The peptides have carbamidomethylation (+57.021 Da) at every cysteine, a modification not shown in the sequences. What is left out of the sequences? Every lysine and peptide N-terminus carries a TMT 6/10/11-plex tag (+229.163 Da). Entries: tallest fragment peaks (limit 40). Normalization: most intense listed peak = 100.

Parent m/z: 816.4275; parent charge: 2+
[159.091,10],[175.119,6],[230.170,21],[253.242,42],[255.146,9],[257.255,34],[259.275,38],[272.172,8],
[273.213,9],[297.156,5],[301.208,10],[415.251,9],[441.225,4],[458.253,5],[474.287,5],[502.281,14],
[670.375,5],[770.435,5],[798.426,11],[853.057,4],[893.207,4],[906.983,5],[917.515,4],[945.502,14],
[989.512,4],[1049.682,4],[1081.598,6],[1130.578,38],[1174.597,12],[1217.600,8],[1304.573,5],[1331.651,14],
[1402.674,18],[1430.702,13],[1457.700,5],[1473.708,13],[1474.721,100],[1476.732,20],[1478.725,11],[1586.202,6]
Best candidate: ANSPAQFQTWPR
Confidence: 0.99
Could also be: none found
Modifications: only the fixed ones
Calculated monoisotopic mass: 1630.8419 Da
Intensity explained: 40%
Bonds covered: 9 of 11
Residues the ladder does not order: P4-A5, Q8-T9
Identified fragments: 159.091 [immonium W]; 175.119 [y1+]; 230.170 [whole tag]; 255.146 [y2-NH3+]; 272.172 [y2+]; 273.213 [a1+]; 297.156 [internal-PAQ]; 301.208 [b1+]; 415.251 [b2+]; 441.225 [y3-NH3+]; 458.253 [y3+]; 474.287 [a3+]; 502.281 [b3+]; 670.375 [b5+]; 770.435 [a6+]; 798.426 [b6+]; 945.502 [b7+]; 1130.578 [y9+]; 1174.597 [b9+]; 1217.600 [y10+]; 1331.651 [y11+]

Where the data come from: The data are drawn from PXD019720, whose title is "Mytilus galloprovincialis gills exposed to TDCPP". The sample under study is from Mytilus galloprovincialis. Sample conditions: run type: fraction series; material: gills; mixed conditions: control, solvent control (acetone) and TDCPP 10 µg/L at 7 and 28 days; extract: high pH reversed-phase peptide fraction; fraction: fraction 7. Digestion of the proteins employed trypsin. Note that the instrument was LTQ Orbitrap Elite.